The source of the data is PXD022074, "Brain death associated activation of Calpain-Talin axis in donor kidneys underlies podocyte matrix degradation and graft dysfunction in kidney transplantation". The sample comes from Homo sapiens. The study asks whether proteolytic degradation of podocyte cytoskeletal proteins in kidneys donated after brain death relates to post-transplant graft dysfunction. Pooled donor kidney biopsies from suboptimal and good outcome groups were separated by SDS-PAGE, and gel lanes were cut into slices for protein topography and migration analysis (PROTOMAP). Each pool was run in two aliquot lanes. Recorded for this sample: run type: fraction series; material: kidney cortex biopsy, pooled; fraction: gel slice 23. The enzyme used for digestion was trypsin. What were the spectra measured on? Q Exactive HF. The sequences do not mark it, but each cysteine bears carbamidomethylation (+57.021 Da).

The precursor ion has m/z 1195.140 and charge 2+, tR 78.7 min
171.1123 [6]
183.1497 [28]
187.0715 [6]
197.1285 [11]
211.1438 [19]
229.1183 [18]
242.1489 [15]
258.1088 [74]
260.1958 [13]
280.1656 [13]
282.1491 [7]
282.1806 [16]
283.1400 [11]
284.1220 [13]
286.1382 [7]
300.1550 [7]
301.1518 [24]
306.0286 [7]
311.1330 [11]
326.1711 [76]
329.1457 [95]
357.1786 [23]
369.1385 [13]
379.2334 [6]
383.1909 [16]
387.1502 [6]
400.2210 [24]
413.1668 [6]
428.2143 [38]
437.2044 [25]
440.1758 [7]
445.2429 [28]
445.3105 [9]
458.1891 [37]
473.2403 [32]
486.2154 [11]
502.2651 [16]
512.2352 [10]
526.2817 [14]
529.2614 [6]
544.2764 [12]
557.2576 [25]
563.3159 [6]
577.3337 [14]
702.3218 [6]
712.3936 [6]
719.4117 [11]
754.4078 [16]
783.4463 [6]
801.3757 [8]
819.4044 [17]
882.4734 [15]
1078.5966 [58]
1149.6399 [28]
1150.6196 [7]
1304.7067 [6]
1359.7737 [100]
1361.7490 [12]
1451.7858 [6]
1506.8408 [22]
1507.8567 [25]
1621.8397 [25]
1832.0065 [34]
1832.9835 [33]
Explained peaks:
445.3105 → y4
1304.7067 → y13
1451.7858 → y14 +F
282.1491 → b3 +[Acetyl]-AAP
563.3159 → b6-H2O
Ranking:
#1 [Acetyl]-AAPLSVEVEFGGGAELLFDGIKK | tentative, 60%